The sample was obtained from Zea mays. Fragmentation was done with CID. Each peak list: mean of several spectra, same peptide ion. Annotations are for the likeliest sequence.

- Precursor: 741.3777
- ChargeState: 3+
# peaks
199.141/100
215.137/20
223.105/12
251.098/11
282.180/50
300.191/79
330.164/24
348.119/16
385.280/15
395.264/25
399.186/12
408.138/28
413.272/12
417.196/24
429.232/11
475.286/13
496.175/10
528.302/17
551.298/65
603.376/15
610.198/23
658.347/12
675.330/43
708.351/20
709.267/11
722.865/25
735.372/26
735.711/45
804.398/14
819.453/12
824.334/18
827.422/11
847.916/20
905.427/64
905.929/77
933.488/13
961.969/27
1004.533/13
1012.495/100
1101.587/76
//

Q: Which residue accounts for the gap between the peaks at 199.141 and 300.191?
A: It works out to 101.050, which fits threonine (T) (residue mass 101.048).

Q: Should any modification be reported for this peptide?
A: The answer is no.

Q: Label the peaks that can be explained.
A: 475.286 = y4, 603.376 = y5 +K, 819.453 = y7 +SE, 933.488 = y8 +N, 1004.533 = y9 +A, 1101.587 = y10 +P, 551.298 = y10^2+, 658.347 = y12^2+ +DV, 722.865 = y13^2+ +E, 804.398 = y14^2+ +Y, 847.916 = y15^2+ +S, 905.427 = y16^2+ +D, 961.969 = y17^2+ +I, 1012.495 = y18^2+ +T, 675.330 = y18^3+, 708.351 = y19^3+ +V, 199.141 = b2 +VV, 300.191 = b3 +T, 413.272 = b4 +I, 528.302 = b5 +D, 282.180 = b3-H2O, 395.264 = b4-H2O, 385.280 = a4, 735.372 = p-H2O^3+, 215.137 = int. TI, 223.105 = int. SY-CO, 251.098 = int. SY, 330.164 = int. TID, 408.138 = int. YED, 417.196 = int. TIDS, 429.232 = int. VTID, 735.711 = p-H2O^3+ 13C, 905.929 = y16^2+ 13C

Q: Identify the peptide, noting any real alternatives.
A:
#1 VVTIDSYEDVPANSEKSLQK: 0.99